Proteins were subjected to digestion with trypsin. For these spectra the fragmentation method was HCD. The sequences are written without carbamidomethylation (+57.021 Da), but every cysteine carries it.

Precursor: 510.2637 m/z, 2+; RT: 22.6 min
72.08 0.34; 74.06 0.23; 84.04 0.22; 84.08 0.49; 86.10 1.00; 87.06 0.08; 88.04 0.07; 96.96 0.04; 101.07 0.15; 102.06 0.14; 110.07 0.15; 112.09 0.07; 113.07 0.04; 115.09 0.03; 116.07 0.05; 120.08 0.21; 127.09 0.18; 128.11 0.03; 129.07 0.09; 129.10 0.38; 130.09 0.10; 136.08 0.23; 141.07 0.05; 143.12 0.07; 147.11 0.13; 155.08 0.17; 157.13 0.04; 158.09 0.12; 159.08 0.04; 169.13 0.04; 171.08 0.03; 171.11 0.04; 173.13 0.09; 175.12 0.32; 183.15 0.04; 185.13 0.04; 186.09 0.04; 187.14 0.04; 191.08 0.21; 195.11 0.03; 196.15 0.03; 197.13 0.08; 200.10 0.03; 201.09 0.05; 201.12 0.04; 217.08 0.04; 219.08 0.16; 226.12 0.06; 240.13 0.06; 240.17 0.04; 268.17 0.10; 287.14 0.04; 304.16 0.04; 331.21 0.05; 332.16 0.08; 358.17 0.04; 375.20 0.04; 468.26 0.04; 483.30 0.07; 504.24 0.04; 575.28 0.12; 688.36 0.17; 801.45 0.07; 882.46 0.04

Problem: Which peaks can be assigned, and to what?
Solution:
ion	m/z
y1	175.12
y2	304.16
y3	375.20
y4	504.24
y5	575.28
y6	688.36
y7	801.45
b2	219.08
b3	332.16
y1-NH3	158.09
y2-NH3	287.14
y3-NH3	358.17
b2-CH4SO	155.08
b3-CH4SO	268.17
a2	191.08
immonium E-H2O	84.04
immonium L/I	86.10
immonium E	102.06
immonium R-NH3	112.09

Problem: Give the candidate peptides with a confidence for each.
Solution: M(+15.99)ALLAEAER (prob. 99%)